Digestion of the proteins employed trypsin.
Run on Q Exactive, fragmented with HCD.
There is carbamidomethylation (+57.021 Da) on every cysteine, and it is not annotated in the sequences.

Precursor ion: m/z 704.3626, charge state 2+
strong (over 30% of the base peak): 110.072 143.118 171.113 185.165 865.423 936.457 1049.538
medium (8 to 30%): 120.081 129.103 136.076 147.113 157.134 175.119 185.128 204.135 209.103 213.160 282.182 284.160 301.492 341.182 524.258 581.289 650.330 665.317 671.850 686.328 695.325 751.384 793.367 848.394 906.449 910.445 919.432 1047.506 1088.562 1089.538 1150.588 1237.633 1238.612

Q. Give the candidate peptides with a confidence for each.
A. AVSTLANTGMSLSR
Estimated probability: 90%

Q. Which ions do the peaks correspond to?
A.
- 143.118: a2
- 157.134: int LA-CO
- 171.113: b2
- 175.119: y1
- 185.128: int LA
- 341.182: b4-H2O
- 650.330: y6
- 751.384: y7
- 848.394: y8-NH3
- 865.423: y8
- 919.432: y9-NH3
- 936.457: y9
- 1049.538: y10
- 1150.588: y11
- 1237.633: y12